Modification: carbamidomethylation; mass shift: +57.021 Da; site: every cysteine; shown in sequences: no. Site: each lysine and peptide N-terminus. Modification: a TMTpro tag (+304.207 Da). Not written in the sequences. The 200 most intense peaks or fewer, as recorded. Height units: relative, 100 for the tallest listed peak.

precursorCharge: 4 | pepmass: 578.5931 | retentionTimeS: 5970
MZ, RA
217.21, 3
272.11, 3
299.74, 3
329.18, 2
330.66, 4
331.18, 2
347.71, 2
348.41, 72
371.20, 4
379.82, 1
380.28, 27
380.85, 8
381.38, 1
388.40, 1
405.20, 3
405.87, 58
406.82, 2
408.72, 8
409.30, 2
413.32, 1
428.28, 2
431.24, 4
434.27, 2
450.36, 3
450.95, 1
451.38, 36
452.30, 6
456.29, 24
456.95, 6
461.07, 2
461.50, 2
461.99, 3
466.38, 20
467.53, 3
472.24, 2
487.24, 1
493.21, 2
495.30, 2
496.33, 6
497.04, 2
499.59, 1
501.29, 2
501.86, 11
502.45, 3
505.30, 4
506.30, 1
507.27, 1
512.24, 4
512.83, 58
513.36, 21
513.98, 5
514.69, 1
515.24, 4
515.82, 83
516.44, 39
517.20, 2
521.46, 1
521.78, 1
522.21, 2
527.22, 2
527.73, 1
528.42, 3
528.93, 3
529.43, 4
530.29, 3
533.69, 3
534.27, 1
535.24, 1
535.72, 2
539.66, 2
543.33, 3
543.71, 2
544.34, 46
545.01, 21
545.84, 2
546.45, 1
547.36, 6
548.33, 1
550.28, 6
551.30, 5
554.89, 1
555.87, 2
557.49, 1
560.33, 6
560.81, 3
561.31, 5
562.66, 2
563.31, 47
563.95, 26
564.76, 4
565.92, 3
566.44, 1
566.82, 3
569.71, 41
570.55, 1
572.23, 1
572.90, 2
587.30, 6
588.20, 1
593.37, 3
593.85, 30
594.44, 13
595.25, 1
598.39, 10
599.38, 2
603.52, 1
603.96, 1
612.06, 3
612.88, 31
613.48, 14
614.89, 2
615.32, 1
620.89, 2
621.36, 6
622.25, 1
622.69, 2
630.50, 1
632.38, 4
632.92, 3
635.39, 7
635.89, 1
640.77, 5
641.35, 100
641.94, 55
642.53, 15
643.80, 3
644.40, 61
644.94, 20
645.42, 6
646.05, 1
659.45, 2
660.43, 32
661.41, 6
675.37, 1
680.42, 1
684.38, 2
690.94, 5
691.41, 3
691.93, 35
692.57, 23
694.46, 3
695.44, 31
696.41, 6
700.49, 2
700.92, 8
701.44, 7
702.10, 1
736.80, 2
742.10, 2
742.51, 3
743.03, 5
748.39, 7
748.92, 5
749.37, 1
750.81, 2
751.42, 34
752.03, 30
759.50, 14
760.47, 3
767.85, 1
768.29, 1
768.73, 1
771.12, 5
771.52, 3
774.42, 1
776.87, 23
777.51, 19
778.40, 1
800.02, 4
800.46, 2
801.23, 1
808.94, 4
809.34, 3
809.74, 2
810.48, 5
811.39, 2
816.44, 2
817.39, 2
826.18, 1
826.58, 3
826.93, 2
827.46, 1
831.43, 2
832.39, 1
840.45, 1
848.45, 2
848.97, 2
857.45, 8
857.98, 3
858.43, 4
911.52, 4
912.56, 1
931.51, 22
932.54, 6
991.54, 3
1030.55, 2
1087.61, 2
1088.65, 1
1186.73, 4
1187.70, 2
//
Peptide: EILVGDVGVTITDPFK
Confidence: highly likely
Matched intensity: 52%
Cleavages seen: 14 of 15
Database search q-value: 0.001
Source protein: Destrin (DSTN, P60981)
Protein's organism: Homo sapiens
Assigned peaks: y3++ 348.41, b4++ 380.28, y4++ 405.87, b5++ 408.72, y1 451.38, y1 13C 452.30, y5++ 456.29, b6++ 466.38, y6++ 512.83, b8++ 544.34, b2 547.36, b2 13C 548.33, y7++ 563.31, b9++ 593.85, y2 598.39, y2 13C 599.38, y8++ 612.88, y9++ 641.35, b10++ 644.40, b3 660.43, b3 13C 661.41, b11-H2O++ 691.93, y3 695.44, y3 13C 696.41, b11++ 700.92, b12++ 751.42, b4 759.50, b4 13C 760.47, y12++ 776.87, y4 810.48, y4 13C 811.39, b5 816.44, y5 911.52, y5 13C 912.56, b6 931.51, b6 13C 932.54, b7 1030.55, b9 1186.73, b9 13C 1187.70

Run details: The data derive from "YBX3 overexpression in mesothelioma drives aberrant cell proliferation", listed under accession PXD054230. Sample organism: Homo sapiens. Sample conditions: material: cultured cells; mixed conditions: mesothelioma patient-derived cell lines 7T, 8T, 13T and healthy primary control cells. Protein digestion was performed with trypsin. MS2 spectra: CID, acquired on Orbitrap Fusion Lumos. Fragment masses are of low resolution, good to about 0.5 m/z.